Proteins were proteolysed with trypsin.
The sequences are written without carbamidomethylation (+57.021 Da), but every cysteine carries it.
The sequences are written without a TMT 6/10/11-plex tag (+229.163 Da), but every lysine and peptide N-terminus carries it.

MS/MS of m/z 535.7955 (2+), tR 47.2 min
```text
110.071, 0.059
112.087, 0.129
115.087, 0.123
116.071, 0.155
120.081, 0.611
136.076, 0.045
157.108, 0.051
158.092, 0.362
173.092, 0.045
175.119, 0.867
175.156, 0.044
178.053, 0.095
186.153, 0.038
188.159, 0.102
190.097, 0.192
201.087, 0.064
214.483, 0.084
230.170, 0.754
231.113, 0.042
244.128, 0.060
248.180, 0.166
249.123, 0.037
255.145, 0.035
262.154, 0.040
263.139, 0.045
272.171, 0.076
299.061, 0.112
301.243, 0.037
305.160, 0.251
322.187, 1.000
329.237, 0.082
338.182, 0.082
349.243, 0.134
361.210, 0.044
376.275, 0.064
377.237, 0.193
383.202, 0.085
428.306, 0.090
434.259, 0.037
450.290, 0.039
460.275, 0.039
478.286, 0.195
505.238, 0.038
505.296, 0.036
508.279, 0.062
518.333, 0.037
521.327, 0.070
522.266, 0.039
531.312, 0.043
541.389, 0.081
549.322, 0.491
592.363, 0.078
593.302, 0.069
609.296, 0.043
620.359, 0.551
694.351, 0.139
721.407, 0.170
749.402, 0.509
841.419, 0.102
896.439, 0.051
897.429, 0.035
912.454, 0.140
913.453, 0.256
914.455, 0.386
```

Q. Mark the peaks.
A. 175.12 [y1+] | 322.19 [y2+] | 522.27 [y4+] | 593.30 [y5+] | 694.35 [y6+] | 377.24 [b1+] | 478.29 [b2+] | 549.32 [b3+] | 620.36 [b4+] | 749.40 [b5+] | 157.11 [y1-H2O+] | 158.09 [y1-NH3+] | 305.16 [y2-NH3+] | 505.24 [y4-NH3+] | 460.28 [b2-H2O+] | 531.31 [b3-H2O+] | 349.24 [a1+] | 450.29 [a2+] | 521.33 [a3+] | 592.36 [a4+] | 721.41 [a5+] | 173.09 [internal TA] | 201.09 [internal AE] | 244.13 [internal TAA] | 112.09 [immonium R-NH3] | 120.08 [immonium F] | 230.17 [intact tag]

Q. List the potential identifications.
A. FTAAEFR
Confidence: very high
Alternative assignments: n/a